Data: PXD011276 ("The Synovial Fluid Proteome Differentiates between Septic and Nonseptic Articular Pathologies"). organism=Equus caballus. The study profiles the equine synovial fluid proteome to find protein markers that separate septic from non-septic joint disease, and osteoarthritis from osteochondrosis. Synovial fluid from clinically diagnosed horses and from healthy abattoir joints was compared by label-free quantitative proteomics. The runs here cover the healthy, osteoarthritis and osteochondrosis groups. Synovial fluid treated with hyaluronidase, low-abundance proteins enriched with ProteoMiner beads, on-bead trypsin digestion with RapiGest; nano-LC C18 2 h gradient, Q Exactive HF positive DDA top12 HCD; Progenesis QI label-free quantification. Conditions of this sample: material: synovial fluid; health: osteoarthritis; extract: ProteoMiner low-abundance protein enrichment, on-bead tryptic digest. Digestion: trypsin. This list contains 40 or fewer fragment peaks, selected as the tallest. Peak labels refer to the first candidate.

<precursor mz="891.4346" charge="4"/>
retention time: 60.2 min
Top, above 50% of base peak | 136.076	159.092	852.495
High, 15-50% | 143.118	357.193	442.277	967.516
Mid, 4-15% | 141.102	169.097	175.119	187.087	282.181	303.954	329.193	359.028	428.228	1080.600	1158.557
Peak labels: y1 +R (175.12); y3 +GP (329.19); y4 +L (442.28); y8 (852.50); y9 +D (967.52); y10 +L (1080.60); b3 +GLW (357.19); b4 +A (428.23); a2 (143.12); internal AP-CO (141.10); internal AP (169.10); internal PAL (282.18); Y immonium (136.08); W immonium (159.09)
Candidate sequences:
1. GLWAPAADTHEGHITSDMQLSTYLDPALELGPR [0.90]
Modified residues: none; Chemical formula: C157H240N42O51S; Calculated mass: 3561.7198 Da; Mass error: -3.0 ppm; Share of listed intensity explained: 91%; Bond coverage: 8 of 32; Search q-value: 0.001; Taxon: Equus caballus; Measured neutral mass: 3561.709 Da